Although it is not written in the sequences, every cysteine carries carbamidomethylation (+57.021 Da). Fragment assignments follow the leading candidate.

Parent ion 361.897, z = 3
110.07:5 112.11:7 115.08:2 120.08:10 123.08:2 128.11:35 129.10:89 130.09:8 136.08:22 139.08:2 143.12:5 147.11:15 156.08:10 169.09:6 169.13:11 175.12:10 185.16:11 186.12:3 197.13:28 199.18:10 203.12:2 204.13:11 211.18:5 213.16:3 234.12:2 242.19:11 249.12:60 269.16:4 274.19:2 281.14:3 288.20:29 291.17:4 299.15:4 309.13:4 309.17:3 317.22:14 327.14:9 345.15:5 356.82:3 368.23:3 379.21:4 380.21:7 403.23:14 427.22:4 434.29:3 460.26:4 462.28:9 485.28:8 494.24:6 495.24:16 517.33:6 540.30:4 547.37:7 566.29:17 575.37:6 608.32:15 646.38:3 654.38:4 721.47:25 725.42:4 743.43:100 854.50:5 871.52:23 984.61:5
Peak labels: y1 at 147.11; y2 at 204.13; y3 at 317.22; y5 at 517.33; y6 at 646.38; y7 at 743.43; y8 at 871.52; y9 at 984.61; b2 at 213.16; b6 at 654.38; y1-H2O at 129.10; y1-NH3 at 130.09; y2-H2O at 186.12; y7-H2O at 725.42; y8-NH3 at 854.50; a2 at 185.16; internal-PESI at 427.22; internal-PESIL at 540.30
Candidate peptides:
* VLKPESILGK - secure, 99%
PTMs: none
Chemical formula: C50H90N12O14
Monoisotopic mass: 1082.6699 Da
Bonds covered: 9 of 9
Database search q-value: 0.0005
Stretches of unproven order: none

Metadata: The sample is from Nicotiana benthamiana. Sample conditions: material: leaf nuclear fractions and isolated Cajal bodies; extract: fluorescence-activated sorted nuclei and particles, crosslink reversed; method: label-free, Orbitrap Exploris 480, top20 HCD; pooled peak list. The protease here was trypsin. Peaks come from MaxQuant's processed lists, in which most multiply charged fragments are given as 1+.